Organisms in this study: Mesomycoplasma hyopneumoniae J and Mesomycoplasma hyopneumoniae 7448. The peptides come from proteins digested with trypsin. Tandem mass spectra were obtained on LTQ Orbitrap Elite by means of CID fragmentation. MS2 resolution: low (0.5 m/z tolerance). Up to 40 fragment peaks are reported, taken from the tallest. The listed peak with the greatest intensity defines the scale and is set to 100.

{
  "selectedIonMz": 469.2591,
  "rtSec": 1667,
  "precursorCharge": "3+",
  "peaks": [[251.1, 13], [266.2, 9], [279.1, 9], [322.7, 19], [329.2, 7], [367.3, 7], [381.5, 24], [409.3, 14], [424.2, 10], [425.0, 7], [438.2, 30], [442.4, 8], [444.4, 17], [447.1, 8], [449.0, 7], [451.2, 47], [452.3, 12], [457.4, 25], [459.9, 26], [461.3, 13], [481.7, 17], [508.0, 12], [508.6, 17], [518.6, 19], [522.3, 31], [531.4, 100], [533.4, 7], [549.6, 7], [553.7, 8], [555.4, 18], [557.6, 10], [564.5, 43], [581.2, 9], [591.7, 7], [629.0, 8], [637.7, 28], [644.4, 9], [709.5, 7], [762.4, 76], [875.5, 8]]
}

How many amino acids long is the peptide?
Its length is 12 residues.

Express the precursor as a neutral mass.
1404.755 Da, from (m/z − 1.00728) × 3.

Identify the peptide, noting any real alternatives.
- DYKPEEISAKIL: 0.99

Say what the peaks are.
- y5, 531.4
- b6, 762.4
- y10++, 564.5
- b7++, 438.2
- b11++ or y11-NH3++, 637.7
- y6++, 322.7
- y4, 444.4
- b8++, 481.7
- a2, 251.1
- y5++, 266.2
- y6, 644.4
- b10++, 581.2
- b2, 279.1
- b11-H2O++, 629.0
- b7, 875.5

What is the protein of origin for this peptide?
Chaperone protein DnaK (dnaK, Q4AAR4, Mesomycoplasma hyopneumoniae), residues 85 to 96.

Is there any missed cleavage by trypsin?
Missed cleavages: 1; C-terminal to K10.